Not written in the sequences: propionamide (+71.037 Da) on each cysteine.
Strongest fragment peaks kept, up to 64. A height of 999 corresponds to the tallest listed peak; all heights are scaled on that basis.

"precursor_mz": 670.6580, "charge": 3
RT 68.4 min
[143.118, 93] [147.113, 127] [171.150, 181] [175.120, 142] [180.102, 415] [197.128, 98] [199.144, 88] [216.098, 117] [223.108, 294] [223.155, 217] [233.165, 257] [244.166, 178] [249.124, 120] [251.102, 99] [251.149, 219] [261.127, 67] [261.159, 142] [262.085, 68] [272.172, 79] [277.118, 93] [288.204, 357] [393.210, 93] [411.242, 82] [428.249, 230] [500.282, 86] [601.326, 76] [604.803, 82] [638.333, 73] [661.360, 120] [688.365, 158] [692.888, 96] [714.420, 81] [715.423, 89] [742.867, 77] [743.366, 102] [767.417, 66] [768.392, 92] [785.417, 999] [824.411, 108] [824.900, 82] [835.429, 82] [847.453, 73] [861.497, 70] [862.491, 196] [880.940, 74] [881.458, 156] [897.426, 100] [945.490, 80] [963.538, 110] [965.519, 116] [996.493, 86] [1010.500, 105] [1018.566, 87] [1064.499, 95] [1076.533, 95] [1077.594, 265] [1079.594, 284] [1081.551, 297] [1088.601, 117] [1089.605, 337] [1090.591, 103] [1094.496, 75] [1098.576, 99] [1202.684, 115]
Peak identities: 175.120 y1+ +R, 288.204 y2+ +L, 500.282 y4+ +PD, 601.326 y5+ +T, 688.365 y6+ +S, 785.417 y7+ +P, 393.210 y7++, 1094.496 b10+, 767.417 y7-H2O+, 768.392 y7-NH3+, 143.118 a2+
Match: GLPHWNSQSSMPSTPDLR, 0.90
Modified residues: none
Monoisotopic mass: 2008.9425 Da
Cleavages seen: 7 of 17
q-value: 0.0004
Residues whose order the peaks leave open: G1-S10, P15-D16

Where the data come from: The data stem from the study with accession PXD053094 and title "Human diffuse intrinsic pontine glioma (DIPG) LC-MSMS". The sample was taken from Homo sapiens. Conditions of this sample: material: anti-Flag immunoprecipitate from whole-cell lysate; extract: Flag affinity pull-down, SDS-PAGE gel bands. Enzymatic digestion was performed using trypsin. The mass spectrometer used was Q Exactive HF, with HCD as the fragmentation method.